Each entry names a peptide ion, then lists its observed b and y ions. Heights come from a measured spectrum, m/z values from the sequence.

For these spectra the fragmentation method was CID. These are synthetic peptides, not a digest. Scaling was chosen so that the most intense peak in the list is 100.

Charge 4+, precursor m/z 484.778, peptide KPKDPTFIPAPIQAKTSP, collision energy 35
```
(157.097 1) [b4^3]
(189.448 1) [b5^3]
(203.103 1) [y2]
(223.131 1) [b6^3]
(226.155 1) [b2]
(235.142 1) [b4^2]
(252.145 1) [y5^2]
(272.153 1) [b7^3]
(304.150 1) [y3]
(316.174 9) [y6^2]
(334.192 1) [b6^2]
(342.199 2) [b9^3]
(354.250 1) [b3]
(365.878 2) [b10^3]
(398.229 96) [b11^3]
(407.727 1) [b7^2]
(421.243 13) [y8^2]
(432.245 6) [y4]
(435.924 15) [b12^3]
(456.761 4) [y9^2]
(464.269 12) [b8^2]
(469.277 9) [b4]
(478.610 1) [b13^3]
(502.289 3) [b14^3]
(503.282 34) [y5]
(505.287 5) [y10^2]
(512.795 2) [b9^2]
(544.987 1) [b15^3]
(548.313 100) [b10^2]
(561.830 1) [y11^2]
(570.986 1) [y16^3]
(578.670 5) [b16^3]
(596.840 29) [b11^2]
(603.337 3) [y17^3]
(607.680 37) [b17^3]
(631.341 51) [y6]
(635.364 1) [y12^2]
(653.382 41) [b12^2]
(667.377 1) [b6]
(717.411 3) [b13^2]
(744.425 3) [y7]
(752.930 2) [b14^2]
(814.446 1) [b7]
(816.977 1) [b15^2]
(841.478 1) [y8]
(927.530 2) [b8]
(1009.568 1) [y10]
(1024.583 1) [b9]
(1095.620 1) [b10]
```

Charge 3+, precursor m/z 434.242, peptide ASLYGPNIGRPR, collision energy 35
```
(159.076 6) [b2]
(175.119 2) [y1]
(243.151 1) [y4^2]
(272.160 15) [b3]
(272.172 15) [y2]
(299.693 2) [y5^2]
(356.714 3) [y6^2]
(405.241 22) [y7^2]
(428.273 15) [y3]
(435.224 1) [b4]
(485.294 5) [y4]
(492.245 5) [b5]
(515.277 100) [b10^2]
(515.283 100) [y9^2]
(571.825 81) [y10^2]
(589.298 1) [b6]
(598.378 2) [y5]
(615.341 9) [y11^2]
(703.341 1) [b7]
(712.421 1) [y6]
(809.474 1) [y7]
(816.425 1) [b8]
```

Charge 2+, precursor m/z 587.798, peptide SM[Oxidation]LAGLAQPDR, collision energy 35
```
(175.119 5) [y1]
(235.075 17) [b2]
(290.146 1) [y2]
(293.651 1) [y5^2]
(348.159 25) [b3]
(378.704 1) [y7^2]
(387.199 100) [y3]
(414.222 1) [y8^2]
(419.196 32) [b4]
(470.764 3) [y9^2]
(476.217 6) [b5]
(515.257 52) [y4]
(544.282 4) [y10^2]
(660.339 35) [b7]
(699.378 14) [y6]
(756.400 70) [y7]
(788.397 55) [b8]
(827.437 40) [y8]
(885.450 1) [b9]
(940.521 34) [y9]
(1000.477 5) [b10]
(1087.556 1) [y10]
```

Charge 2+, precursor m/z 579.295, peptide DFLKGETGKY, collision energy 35
```
(182.081 17) [y1]
(263.103 33) [b2]
(281.155 2) [b5^2]
(299.148 5) [y5^2]
(310.176 9) [y2]
(345.676 1) [b6^2]
(367.198 8) [y3]
(376.187 15) [b3]
(391.706 7) [y7^2]
(396.200 2) [b7^2]
(448.248 30) [y8^2]
(468.245 22) [y4]
(488.759 52) [b9^2]
(504.282 11) [b4]
(521.782 100) [y9^2]
(561.303 51) [b5]
(597.288 4) [y5]
(654.309 66) [y6]
(690.346 25) [b6]
(782.404 34) [y7]
(791.393 20) [b7]
(848.415 33) [b8]
(895.488 21) [y8]
(976.510 37) [b9]
(1042.557 1) [y9]
```

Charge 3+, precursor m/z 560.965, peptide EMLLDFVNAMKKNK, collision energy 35
```
(195.129 1) [y3^2]
(259.176 1) [y4^2]
(261.090 1) [b2]
(261.156 1) [y2]
(324.697 1) [y5^2]
(360.215 1) [y6^2]
(374.174 1) [b3]
(389.251 1) [y3]
(417.237 3) [y7^2]
(466.771 8) [y8^2]
(487.258 1) [b4]
(517.346 1) [y4]
(540.305 23) [y9^2]
(597.819 100) [y10^2]
(602.285 1) [b5]
(646.823 1) [b11^2]
(648.386 1) [y5]
(654.361 45) [y11^2]
(710.903 21) [y12^2]
(719.423 1) [y6]
(749.354 1) [b6]
(767.891 1) [b13^2]
(776.423 1) [y13^2]
(833.466 1) [y7]
(848.422 1) [b7]
(932.535 1) [y8]
(1420.733 1) [b12]
(1420.798 1) [y12]
```

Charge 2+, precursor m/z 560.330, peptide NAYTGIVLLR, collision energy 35
```
(175.119 4) [y1]
(186.087 12) [b2]
(288.203 17) [y2]
(335.734 1) [y6^2]
(349.151 55) [b3]
(386.258 1) [y7^2]
(401.287 21) [y3]
(450.198 25) [b4]
(467.790 13) [y8^2]
(500.355 32) [y4]
(503.308 4) [y9^2]
(507.220 2) [b5]
(613.440 9) [y5]
(620.304 13) [b6]
(670.461 48) [y6]
(719.372 9) [b7]
(771.509 100) [y7]
(832.456 7) [b8]
(934.572 71) [y8]
(945.540 5) [b9]
(1005.609 1) [y9]
```

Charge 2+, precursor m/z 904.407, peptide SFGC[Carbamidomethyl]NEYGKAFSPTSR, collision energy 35
```
(262.151 1) [y2]
(292.129 1) [b3]
(363.199 2) [y3]
(447.246 1) [y8^2]
(452.160 1) [b4]
(460.251 34) [y4]
(475.756 1) [y9^2]
(522.216 1) [b9^2]
(547.283 50) [y5]
(557.288 1) [y10^2]
(557.735 1) [b10^2]
(566.203 1) [b5]
(621.809 1) [y11^2]
(631.269 1) [b11^2]
(674.785 1) [b12^2]
(678.831 8) [y12^2]
(694.352 53) [y6]
(695.245 15) [b6]
(758.846 12) [y13^2]
(765.389 100) [y7]
(773.835 1) [b14^2]
(787.357 65) [y14^2]
(817.351 1) [b15^2]
(858.309 13) [b7]
(860.891 13) [y15^2]
(893.484 15) [y8]
(915.330 2) [b8]
(950.505 68) [y9]
(1043.425 11) [b9]
(1113.569 64) [y10]
(1114.462 34) [b10]
(1242.611 17) [y11]
(1261.531 30) [b11]
(1348.563 17) [b12]
(1356.654 12) [y12]
(1445.615 1) [b13]
(1516.685 1) [y13]
(1546.663 1) [b14]
(1573.706 6) [y14]
(1633.695 3) [b15]
```

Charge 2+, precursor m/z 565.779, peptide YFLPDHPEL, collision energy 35
```
(261.145 1) [y2]
(311.139 67) [b2]
(354.172 1) [y6^2]
(358.197 3) [y3]
(410.714 7) [y7^2]
(424.223 36) [b3]
(484.248 1) [y8^2]
(495.256 2) [y4]
(500.232 22) [b8^2]
(521.276 2) [b4]
(610.283 1) [y5]
(636.303 1) [b5]
(707.336 100) [y6]
(773.362 3) [b6]
(820.420 69) [y7]
(870.414 1) [b7]
(967.488 3) [y8]
(999.457 3) [b8]
```